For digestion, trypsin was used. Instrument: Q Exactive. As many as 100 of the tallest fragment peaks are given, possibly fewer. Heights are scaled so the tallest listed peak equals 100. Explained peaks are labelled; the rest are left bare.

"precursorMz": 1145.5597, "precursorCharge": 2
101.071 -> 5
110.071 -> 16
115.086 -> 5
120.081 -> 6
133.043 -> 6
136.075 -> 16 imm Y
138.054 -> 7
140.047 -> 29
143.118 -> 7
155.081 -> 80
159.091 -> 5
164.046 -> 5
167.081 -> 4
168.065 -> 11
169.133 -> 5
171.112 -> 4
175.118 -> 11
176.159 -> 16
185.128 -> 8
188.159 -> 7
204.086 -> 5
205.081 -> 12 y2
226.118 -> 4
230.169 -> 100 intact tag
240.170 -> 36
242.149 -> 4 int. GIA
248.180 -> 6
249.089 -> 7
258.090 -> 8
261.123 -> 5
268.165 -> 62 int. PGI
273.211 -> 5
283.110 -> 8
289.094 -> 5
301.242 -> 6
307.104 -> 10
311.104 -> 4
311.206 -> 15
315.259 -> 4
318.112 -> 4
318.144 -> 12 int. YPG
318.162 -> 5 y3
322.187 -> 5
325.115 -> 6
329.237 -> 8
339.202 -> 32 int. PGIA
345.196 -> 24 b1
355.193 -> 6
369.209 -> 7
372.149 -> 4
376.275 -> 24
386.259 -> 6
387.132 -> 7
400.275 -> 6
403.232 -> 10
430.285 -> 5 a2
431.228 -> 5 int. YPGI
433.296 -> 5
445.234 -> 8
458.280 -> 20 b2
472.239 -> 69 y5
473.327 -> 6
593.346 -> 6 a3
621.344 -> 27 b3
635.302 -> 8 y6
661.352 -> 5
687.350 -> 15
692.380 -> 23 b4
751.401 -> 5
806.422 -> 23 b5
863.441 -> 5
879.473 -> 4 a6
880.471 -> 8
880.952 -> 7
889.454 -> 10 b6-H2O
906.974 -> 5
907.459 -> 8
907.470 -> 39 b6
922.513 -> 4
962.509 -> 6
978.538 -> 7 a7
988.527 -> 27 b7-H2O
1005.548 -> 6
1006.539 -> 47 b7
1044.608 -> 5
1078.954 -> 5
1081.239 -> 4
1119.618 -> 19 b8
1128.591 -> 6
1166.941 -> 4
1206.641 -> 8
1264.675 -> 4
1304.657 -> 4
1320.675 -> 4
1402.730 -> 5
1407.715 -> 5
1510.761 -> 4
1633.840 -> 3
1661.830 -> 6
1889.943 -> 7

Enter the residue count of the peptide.
It has 20 residues.

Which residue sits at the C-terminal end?
Residue: aspartate (D).

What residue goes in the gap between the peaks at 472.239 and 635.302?
Gap: 163.063 | Match: tyrosine (Y) | Residue mass: 163.063

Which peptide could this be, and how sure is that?
[TMT6plex]-DLYANTVLSGGSTM[Oxidation]YPGIAD [99%]

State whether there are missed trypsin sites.
No.